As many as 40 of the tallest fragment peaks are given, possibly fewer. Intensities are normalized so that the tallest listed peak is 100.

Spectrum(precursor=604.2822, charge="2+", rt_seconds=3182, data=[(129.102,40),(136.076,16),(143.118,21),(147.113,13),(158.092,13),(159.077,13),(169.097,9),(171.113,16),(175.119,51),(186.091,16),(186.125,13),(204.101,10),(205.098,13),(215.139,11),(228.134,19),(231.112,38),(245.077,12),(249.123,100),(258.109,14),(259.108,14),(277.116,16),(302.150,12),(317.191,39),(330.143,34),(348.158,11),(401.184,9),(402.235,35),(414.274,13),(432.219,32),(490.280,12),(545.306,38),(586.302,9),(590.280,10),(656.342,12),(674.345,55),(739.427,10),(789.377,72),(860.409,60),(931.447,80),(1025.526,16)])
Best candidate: EFAADEIDAAR
Certainty: high, 99%
Next best: nothing close
Modified residues: none; Molecular formula: C51H78N14O20; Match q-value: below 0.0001; Protein: Peptide chain release factor 1 (prfA, Q1LIF3); Protein positions: 76-86; Organism: Cupriavidus metallidurans; Residues the ladder does not order: E1-F2
Assigned peaks: y1-NH3 (158.092); y1 (175.119); internal DE (245.077); a2 (249.123); internal AAD (258.109); b2-H2O (259.108); b2 (277.116); y3 (317.191); b3-H2O (330.143); b3 (348.158); b4-H2O (401.184); y4 (432.219); y5 (545.306); y6-H2O (656.342); y6 (674.345); y7 (789.377); y8 (860.409); y9 (931.447)

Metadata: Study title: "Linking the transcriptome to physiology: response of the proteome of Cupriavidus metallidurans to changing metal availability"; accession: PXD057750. The sample is from Cupriavidus metallidurans CH34. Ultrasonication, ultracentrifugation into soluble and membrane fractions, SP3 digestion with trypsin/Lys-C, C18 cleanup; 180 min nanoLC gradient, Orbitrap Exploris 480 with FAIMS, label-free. The sample: medium: Tris-buffered mineral salt medium with sodium gluconate. Digestion enzyme: trypsin. Measured on Orbitrap Exploris 480 (HCD).